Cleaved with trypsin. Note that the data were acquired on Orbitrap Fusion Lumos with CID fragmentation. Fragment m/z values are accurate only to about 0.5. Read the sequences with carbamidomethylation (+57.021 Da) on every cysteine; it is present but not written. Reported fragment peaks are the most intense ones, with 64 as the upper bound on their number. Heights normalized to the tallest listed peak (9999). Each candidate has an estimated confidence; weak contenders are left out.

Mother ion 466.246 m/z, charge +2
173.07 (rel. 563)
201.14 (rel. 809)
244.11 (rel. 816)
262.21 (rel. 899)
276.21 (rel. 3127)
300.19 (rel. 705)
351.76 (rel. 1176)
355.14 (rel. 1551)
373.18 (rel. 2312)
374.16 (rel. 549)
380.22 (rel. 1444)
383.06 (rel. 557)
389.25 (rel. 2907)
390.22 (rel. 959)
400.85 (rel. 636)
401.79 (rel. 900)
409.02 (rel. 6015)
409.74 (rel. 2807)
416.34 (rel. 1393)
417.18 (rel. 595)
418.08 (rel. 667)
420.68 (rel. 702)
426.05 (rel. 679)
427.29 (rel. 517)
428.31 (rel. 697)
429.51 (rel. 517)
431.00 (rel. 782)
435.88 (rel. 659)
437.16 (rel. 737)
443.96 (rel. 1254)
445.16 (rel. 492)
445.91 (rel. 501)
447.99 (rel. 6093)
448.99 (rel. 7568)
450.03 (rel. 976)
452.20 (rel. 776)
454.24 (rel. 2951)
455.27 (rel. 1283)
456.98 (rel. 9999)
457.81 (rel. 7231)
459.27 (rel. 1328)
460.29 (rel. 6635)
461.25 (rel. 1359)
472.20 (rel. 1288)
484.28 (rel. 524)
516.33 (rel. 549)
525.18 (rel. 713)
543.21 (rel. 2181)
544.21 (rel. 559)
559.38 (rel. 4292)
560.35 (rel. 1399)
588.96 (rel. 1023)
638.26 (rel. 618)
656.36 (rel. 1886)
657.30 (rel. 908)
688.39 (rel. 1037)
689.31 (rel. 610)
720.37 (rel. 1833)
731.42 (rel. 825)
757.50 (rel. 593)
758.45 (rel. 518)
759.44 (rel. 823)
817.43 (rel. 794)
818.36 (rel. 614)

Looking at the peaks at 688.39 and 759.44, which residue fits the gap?
It works out to 71.05, which fits alanine (A) (residue mass 71.04).

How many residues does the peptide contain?
Length: 9 residues.

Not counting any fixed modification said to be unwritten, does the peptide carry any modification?
No reportable modification.

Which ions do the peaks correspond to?
| m/z | ion |
|---|---|
| 173.07 | b2 |
| 244.11 | b3 |
| 276.21 | y2 |
| 355.14 | b4-18 |
| 373.18 | b4 |
| 374.16 | b4 iso1 |
| 380.22 | y7(2+) |
| 389.25 | y3 |
| 390.22 | y3 iso1 |
| 454.24 | b5-18 |
| 456.98 | parent-18(2+) |
| 460.29 | y4 |
| 461.25 | y4 iso1 |
| 472.20 | b5 |
| 525.18 | b6-18 |
| 543.21 | b6 |
| 544.21 | b6 iso1 |
| 559.38 | y5 |
| 560.35 | y5 iso1 |
| 638.26 | b7-18 |
| 656.36 | b7 |
| 657.30 | b7 iso1 |
| 688.39 | y6 |
| 689.31 | y6 iso1 |
| 757.50 | b8 |
| 759.44 | y7 |

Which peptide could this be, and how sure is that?
GDAEVAITR, probability 0.99